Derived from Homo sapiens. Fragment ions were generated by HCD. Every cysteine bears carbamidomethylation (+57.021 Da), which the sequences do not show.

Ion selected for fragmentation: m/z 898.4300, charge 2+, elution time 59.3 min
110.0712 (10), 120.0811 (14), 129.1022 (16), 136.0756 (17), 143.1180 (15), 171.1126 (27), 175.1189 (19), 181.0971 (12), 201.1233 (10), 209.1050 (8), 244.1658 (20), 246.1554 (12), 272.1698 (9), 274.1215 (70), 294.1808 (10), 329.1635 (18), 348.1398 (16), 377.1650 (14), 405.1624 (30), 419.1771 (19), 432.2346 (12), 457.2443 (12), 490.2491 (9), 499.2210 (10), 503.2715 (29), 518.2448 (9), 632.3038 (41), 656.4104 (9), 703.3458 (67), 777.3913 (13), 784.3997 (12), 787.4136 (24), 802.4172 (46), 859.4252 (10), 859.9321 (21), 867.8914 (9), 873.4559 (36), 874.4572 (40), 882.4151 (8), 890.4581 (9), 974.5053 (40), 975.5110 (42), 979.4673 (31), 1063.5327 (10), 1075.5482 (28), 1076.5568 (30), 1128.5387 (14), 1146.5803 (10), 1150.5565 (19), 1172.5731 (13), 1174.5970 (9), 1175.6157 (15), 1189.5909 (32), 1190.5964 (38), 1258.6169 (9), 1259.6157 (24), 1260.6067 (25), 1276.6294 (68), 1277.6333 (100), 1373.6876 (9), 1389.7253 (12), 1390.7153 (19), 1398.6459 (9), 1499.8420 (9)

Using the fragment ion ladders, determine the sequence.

Neutral precursor mass: 1794.845 Da, from m/z 898.4300 at charge 2+.

Reading from the C-terminal end, the y series starts at water plus a proton (19.018):
y1 175.1189: +156.1011 = R
y2 246.1554: +71.0365 = A
y3 432.2346: +186.0792 = W
y4 503.2715: +71.0369 = A
y6 703.3458: +200.0743 = perhaps A + E (order unknown)
y7 802.4172: +99.0714 = V
y8 873.4559: +71.0387 = A
y9 974.5053: +101.0494 = T
y10 1075.5482: +101.0429 = T
y11 1189.5909: +114.0427 = N
y12 1276.6294: +87.0385 = S
y13 1389.7253: +113.0959 = L/I
Mass difference, last y ion to MH+: 406.13 = an unassigned stretch

From these steps alone: [406.13 Da]LSNTTAV[200.0743 Da]AWAR. Leu and Ile weigh the same, so both are written L.

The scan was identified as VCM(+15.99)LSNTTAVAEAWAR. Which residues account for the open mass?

VC(+57.02)M(+15.99) weighs 406.134, for the gap of 406.13.
AE weighs 200.080, for the gap of 200.0743.
Whole peptide: calculated 1794.839 Da, measured 1794.845.

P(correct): 99%
Annotated peaks: 175.1189 = y1 | 246.1554 = y2 | 432.2346 = y3 | 503.2715 = y4 | 703.3458 = y6 | 802.4172 = y7 | 873.4559 = y8 | 974.5053 = y9 | 1075.5482 = y10 | 1189.5909 = y11 | 1276.6294 = y12 | 1389.7253 = y13 | 784.3997 = y7-H2O | 1172.5731 = y11-NH3 | 1258.6169 = y12-H2O | 1259.6157 = y12-NH3 | 874.4572 = y8 isotope | 975.5110 = y9 isotope | 1076.5568 = y10 isotope | 1190.5964 = y11 isotope | 1277.6333 = y12 isotope